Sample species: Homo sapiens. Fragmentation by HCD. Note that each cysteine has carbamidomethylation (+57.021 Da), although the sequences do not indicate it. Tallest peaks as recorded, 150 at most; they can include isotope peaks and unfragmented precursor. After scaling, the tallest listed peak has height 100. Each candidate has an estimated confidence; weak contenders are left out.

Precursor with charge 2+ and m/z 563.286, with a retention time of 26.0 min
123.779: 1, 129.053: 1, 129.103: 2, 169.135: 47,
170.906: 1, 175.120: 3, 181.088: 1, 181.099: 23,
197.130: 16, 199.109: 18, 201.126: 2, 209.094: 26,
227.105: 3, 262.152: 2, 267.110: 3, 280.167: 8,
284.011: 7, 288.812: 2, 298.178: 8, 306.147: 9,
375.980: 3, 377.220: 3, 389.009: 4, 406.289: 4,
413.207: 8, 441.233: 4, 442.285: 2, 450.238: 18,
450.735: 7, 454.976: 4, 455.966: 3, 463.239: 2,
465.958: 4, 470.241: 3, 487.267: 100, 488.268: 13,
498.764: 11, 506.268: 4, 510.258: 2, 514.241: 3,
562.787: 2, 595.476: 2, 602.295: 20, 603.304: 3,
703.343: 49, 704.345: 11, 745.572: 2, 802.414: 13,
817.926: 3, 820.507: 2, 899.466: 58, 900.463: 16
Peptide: EPPVTDPQSR (near certain)
Mods: none
Matched intensity: 84%
Backbone bonds with an ion: 8 of 9
Source protein: Epidermal growth factor receptor kinase substrate 8-like protein 1 (EPS8L1, Q8TE68)
Position in protein: 425-434
Species: Homo sapiens
Annotation: 169.135 = internal-PV-CO | 175.120 = y1 | 197.130 = internal-PV | 199.109 = a2 | 201.126 = internal-VT | 209.094 = b2-H2O | 227.105 = b2 | 262.152 = y2 | 280.167 = internal-PVT-H2O | 298.178 = internal-PVT | 306.147 = b3-H2O | 413.207 = internal-PVTD | 441.233 = y8-H2O^2 | 450.238 = y8^2 | 470.241 = y4-NH3 | 487.267 = y4 | 488.268 = y4 13C | 498.764 = y9^2 | 506.268 = b5-H2O | 510.258 = internal-PPVTD | 602.295 = y5 | 603.304 = y5 13C | 703.343 = y6 | 704.345 = y6 13C | 802.414 = y7 | 899.466 = y8 | 900.463 = y8 13C